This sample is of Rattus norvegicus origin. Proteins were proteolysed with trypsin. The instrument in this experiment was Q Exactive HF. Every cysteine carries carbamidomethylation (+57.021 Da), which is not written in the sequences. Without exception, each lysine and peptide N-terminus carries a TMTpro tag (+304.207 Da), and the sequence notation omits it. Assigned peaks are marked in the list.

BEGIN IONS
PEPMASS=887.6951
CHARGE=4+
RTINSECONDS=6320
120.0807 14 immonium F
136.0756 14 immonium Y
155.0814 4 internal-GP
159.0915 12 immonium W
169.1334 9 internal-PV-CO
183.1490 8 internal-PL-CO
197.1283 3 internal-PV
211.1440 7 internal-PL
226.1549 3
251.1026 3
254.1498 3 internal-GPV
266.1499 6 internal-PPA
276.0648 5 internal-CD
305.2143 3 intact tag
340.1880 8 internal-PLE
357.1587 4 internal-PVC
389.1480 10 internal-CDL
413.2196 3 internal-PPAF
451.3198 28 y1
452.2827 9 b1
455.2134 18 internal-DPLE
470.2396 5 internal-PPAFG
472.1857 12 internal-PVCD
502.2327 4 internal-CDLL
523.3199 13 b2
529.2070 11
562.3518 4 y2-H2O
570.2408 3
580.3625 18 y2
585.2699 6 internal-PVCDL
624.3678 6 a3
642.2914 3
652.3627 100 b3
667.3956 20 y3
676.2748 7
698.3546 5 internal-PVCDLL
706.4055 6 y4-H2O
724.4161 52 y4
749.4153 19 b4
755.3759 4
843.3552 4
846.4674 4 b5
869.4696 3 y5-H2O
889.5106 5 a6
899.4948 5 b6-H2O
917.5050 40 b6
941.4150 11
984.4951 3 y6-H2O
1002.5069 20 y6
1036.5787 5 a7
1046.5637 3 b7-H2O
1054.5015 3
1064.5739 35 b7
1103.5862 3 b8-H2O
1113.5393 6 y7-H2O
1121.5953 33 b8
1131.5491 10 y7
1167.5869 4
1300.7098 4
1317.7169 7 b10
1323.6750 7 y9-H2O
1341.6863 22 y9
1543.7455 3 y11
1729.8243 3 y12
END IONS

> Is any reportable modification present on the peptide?
Negative.

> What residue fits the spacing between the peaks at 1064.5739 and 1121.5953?
With a residue mass of 57.0215, glycine (G) matches the gap of 57.0214.

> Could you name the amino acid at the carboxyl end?
Lysine (K)

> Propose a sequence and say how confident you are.
FAEPPAFGPVCDLLWSDPLEDYGSEK
Conf.: 99%

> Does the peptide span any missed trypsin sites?
Missed cleavages: none.

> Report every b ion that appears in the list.
b1, b2, b3, b4, b5, b6, b7, b8 and b10.

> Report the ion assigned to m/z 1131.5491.
The m/z 1131.5491 peak is y7, meaning the last 7 residues (EDYGSEK), charge 1+.

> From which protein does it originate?
Serine/threonine-protein phosphatase (Ppp3cc, E2CWF0), residues 214 to 239.